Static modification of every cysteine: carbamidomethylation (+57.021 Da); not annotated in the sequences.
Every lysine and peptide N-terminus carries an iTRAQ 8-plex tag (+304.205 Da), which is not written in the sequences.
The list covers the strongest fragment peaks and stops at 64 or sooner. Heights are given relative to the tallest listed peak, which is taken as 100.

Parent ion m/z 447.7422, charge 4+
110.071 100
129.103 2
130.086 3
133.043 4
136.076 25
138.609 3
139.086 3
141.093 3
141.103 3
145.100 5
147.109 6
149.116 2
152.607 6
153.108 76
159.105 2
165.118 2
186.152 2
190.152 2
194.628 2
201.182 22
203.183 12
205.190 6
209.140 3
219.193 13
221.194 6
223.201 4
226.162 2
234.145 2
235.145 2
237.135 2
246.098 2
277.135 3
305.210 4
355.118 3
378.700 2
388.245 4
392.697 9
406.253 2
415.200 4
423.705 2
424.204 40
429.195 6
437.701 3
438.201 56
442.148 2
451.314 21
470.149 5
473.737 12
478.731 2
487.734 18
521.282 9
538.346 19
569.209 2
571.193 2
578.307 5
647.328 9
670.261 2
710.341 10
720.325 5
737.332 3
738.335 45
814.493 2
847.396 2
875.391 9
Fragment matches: y1 at 451.314; y1^2 at 226.162; y2 at 538.346; y4 at 814.493; b2 at 521.282; b3 at 578.307; b4 at 738.335; b5 at 875.391; b5^2 at 438.201; b6^2 at 487.734; b4-H2O at 720.325; b5-H2O^2 at 429.195; b6-H2O^2 at 478.731; a4 at 710.341; a5 at 847.396; int(HV-CO) at 209.140; int(HV) at 237.135; int(GCH) at 355.118; imm. H at 110.071; imm. C(cam) at 133.043; imm. Y at 136.076; cleaved tag at 305.210
Candidate peptides: {"TDGCHVYLSK": "almost certain, 99%"}
Modified residues: only the fixed ones | Chemical formula: C64[13C]14H126N20[15N]2O23S | Precursor error: -5.6 ppm | Bond coverage: 7 of 9 | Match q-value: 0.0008 | Measured neutral mass: 1786.940 Da | Residues the ladder does not order: T1-D2, Y7-L8

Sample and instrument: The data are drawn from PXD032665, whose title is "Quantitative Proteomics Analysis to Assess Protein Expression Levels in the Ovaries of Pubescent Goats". Organism of origin: Capra hircus. Conditions of this sample: strain: Anhui white goat; material: ovary; itraq mix: prepubertal and pubertal ovaries. The protease here was trypsin. Note that the instrument was Q Exactive HF.